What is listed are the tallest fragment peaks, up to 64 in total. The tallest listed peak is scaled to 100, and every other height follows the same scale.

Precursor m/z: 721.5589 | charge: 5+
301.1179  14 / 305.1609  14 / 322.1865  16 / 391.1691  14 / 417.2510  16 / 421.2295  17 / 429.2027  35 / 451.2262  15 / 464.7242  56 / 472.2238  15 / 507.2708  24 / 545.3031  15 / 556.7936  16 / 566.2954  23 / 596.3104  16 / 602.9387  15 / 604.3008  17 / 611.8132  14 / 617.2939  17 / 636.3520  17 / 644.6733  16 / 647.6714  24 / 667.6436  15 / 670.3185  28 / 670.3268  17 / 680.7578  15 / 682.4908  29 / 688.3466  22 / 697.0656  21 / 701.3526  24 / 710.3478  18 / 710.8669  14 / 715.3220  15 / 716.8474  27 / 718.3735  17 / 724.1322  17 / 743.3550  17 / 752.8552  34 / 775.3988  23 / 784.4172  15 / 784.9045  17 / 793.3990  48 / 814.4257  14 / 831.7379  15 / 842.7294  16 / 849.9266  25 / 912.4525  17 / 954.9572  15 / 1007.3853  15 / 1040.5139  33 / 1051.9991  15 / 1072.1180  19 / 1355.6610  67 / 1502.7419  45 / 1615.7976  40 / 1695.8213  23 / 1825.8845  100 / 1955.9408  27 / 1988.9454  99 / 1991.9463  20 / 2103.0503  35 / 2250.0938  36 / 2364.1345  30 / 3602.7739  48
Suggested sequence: KSHHFYGALAQDFLYEEEGTLKDLEHQIER
Certainty: 90%
PTMs: none | Elemental formula: C162H239N43O51 | Calculated monoisotopic mass: 3602.7430 Da | Intensity explained: 43% | Precursor neutral mass: 3602.758 Da
Fragment assignments: 417.2510 = y3; 429.2027 = b7²⁺; 464.7242 = b8²⁺; 545.3031 = y4; 556.7936 = b10²⁺; 566.2954 = y14³⁺; 611.8132 = b11-H2O²⁺; 701.3526 = y17³⁺; 710.8669 = y12-H2O²⁺; 743.3550 = b13-NH3²⁺; 775.3988 = y13-H2O²⁺; 784.4172 = y13²⁺; 793.3990 = y6-H2O; 1355.6610 = b12; 1502.7419 = b13; 1615.7976 = b14; 1825.8845 = y15; 1988.9454 = y16; 2364.1345 = y19

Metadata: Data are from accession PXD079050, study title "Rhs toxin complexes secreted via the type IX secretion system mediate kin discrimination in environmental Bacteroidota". The sample was taken from Chryseobacterium nematophagum. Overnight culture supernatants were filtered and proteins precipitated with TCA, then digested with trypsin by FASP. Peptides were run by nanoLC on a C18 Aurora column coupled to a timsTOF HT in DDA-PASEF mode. Experimental condition: material: culture supernatant (secreted proteins); time: overnight culture; extract: TCA precipitation. enzyme=trypsin. These spectra were measured on timsTOF HT.